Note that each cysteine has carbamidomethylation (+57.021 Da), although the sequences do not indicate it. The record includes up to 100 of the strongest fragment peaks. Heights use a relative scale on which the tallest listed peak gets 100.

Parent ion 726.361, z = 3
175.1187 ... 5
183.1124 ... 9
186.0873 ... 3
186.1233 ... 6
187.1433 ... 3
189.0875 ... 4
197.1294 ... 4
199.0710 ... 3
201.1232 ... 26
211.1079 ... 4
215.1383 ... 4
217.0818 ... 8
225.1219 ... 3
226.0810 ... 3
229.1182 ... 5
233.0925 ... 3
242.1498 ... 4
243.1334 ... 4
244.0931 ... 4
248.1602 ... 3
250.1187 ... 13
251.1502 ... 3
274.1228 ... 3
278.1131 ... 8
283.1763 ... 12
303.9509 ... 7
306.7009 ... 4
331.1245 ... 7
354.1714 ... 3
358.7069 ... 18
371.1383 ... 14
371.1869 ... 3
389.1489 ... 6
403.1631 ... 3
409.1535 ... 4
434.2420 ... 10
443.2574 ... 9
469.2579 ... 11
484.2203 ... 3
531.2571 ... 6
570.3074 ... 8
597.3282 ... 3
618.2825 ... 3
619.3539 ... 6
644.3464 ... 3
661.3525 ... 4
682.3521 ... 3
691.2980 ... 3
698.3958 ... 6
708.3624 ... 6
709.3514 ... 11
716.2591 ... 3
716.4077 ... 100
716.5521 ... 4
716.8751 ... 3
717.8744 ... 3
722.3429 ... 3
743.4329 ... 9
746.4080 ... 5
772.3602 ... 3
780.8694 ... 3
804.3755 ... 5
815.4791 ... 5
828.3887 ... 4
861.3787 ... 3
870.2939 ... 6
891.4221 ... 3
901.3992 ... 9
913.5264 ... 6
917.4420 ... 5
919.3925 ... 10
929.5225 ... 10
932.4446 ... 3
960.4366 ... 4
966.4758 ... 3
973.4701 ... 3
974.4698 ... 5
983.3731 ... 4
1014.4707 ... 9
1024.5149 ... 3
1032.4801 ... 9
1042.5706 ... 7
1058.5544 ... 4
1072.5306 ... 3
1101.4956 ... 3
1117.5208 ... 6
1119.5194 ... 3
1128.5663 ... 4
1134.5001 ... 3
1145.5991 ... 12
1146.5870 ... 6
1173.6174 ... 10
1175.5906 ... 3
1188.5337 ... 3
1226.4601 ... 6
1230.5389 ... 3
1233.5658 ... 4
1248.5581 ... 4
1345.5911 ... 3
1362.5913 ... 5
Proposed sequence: EVCLKCEISENVPGKWTK
Confidence: 99%
Competing matches: n/a
Chemical formula: C94H153N25O30S2; Calculated mass: 2176.0657 Da; Matched intensity: 61%; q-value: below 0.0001; Source protein: Myosin-binding protein C, slow-type (Mybpc1, A0A571BEN1); Protein positions: 436-453; Taxon: Mus musculus; Residues whose order the peaks leave open: L4-E7, G14-K15, T17-K18
Assignments:
mz,ion
186.1233,internal GK
189.0875,internal SE-CO
197.1294,internal VP
199.0710,internal SE-H2O
201.1232,a2
211.1079,b2-H2O
215.1383,internal EI-CO
217.0818,internal SE
225.1219,internal EI-H2O
226.0810,internal EN-H2O
229.1182,b2
243.1334,internal EI
244.0931,internal EN
248.1602,y2
274.1228,internal CL
283.1763,internal PGK
331.1245,internal SEN
358.7069,y6 2+
371.1383,b3-H2O
389.1489,b3
403.1631,internal CEI
434.2420,y3
469.2579,internal PGKW
484.2203,b4-H2O
531.2571,internal LKCE
619.3539,y5
698.3958,y6-H2O
716.4077,y6
722.3429,b12-H2O 2+
772.3602,b6-H2O
815.4791,y7
901.3992,b7-H2O
919.3925,b7
929.5225,y8
966.4758,y16-NH3 2+
1014.4707,b8-H2O
1024.5149,y17 2+
1032.4801,b8
1058.5544,y9
1101.4956,b9-H2O
1119.5194,b9
1128.5663,y10-NH3
1145.5991,y10
1230.5389,b10-H2O
1248.5581,b10
1345.5911,b11-NH3
1362.5913,b11

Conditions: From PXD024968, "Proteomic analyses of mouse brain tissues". Species sampled: Mus musculus. The study examines brain proteome changes in a creatine transporter (Slc6a8) knockout mouse model of creatine transporter deficiency and the effect of intranasal dodecyl creatine ester treatment. Label-free proteomics was done on cortex, hippocampus, cerebellum, brain stem and muscle from wild-type, vehicle-treated knockout and treated knockout mice (8 per group). This run set holds vehicle-treated knockout and wild-type mice. Digestion of the proteins employed trypsin. Instrument = Q Exactive HF; fragmentation = HCD.